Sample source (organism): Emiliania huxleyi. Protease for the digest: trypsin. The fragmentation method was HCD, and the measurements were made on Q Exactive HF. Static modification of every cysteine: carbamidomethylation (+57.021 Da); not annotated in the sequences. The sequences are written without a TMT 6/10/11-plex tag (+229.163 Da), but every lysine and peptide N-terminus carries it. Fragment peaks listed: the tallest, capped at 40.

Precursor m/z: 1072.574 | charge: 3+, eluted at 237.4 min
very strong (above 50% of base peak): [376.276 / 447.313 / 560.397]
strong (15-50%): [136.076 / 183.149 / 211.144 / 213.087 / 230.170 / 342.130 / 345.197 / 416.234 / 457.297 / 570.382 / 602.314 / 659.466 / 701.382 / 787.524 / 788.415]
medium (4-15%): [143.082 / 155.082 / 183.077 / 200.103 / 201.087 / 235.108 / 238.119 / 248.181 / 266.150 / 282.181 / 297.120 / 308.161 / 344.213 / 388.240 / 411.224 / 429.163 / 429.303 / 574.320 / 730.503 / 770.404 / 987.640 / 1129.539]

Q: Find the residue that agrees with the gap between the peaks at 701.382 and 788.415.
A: The gap amounts to 87.033; the matching residue is serine (S) at residue mass 87.032.

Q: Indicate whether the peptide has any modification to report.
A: No reportable modification.

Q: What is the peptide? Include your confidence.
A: DAWVSPDEYAAAQANPLAESLGAVLAK (confidence 0.99)

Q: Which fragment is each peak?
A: {"376.276": "y1+ +K", "447.313": "y2+ +A", "560.397": "y3+ +L", "659.466": "y4+ +V", "730.503": "y5+ +A", "787.524": "y6+ +G", "987.640": "y8+ +SL", "345.197": "b1+ +D", "416.234": "b2+ +A", "602.314": "b3+ +W", "701.382": "b4+ +V", "788.415": "b5+ +S", "1129.539": "b8+ +PDE", "429.303": "y2-H2O+", "770.404": "b5-H2O+", "388.240": "a2+", "574.320": "a3+", "143.082": "internal-AA", "183.077": "internal-AE-H2O", "183.149": "internal-PL-CO", "200.103": "internal-AQ", "201.087": "internal-AE", "211.144": "internal-PL", "213.087": "internal-PD", "235.108": "internal-YA", "282.181": "internal-PLA", "342.130": "internal-PDE", "411.224": "internal-PLAE", "429.163": "internal-SPDE", "136.076": "immonium Y", "230.170": "whole tag"}